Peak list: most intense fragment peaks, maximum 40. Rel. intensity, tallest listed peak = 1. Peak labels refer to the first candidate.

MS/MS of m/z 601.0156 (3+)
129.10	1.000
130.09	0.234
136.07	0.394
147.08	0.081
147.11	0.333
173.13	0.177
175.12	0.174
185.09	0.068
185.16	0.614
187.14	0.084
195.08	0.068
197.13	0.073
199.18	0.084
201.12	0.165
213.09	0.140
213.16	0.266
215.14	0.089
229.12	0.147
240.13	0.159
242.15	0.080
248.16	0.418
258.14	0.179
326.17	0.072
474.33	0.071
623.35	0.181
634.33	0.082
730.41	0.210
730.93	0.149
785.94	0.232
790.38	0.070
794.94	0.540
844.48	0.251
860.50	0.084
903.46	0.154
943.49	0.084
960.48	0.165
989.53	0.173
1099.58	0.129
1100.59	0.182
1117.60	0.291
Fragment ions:
| m/z | ion |
|---|---|
| 147.11 | y1 +K |
| 248.16 | y2 +T |
| 474.33 | y4 +LL |
| 860.50 | y7 +KEE |
| 989.53 | y8 +E |
| 1117.60 | y9 +Q |
| 623.35 | y10++ +K |
| 730.41 | y12++ +TL |
| 794.94 | y13++ +E |
| 844.48 | y14++ +V |
| 213.16 | b2 +IV |
| 129.10 | y1-H2O |
| 130.09 | y1-NH3 |
| 1099.58 | y9-H2O |
| 1100.59 | y9-NH3 |
| 785.94 | y13-H2O++ |
| 185.16 | a2 |
| 187.14 | int. TL-CO |
| 197.13 | int. TL-H2O |
| 201.12 | int. VE-CO |
| 215.14 | int. TL |
| 229.12 | int. VE |
| 240.13 | int. EK-H2O |
| 258.14 | int. EK |
Hits: {"IVETLKQEKEELLTK": 0.99}
Modifications: none
Molecular formula: C80H141N19O27
Theoretical neutral mass: 1800.0244 Da
Mass error: +0.3 ppm
Share of listed intensity explained: 75%
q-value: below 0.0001
Precursor neutral mass: 1800.025 Da

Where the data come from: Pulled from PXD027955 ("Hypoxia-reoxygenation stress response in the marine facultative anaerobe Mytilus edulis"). The biological material was derived from Mytilus edulis. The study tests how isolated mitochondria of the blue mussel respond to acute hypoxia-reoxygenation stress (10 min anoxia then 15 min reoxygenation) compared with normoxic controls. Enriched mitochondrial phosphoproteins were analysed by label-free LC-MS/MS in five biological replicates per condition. Conditions of this sample: material: digestive gland mitochondria; extract: phosphoprotein enrichment; treatment: hypoxia-reoxygenation (10 min anoxia, 15 min reoxygenation). Proteins were subjected to digestion with trypsin. Measurements were performed with Q Exactive as the instrument.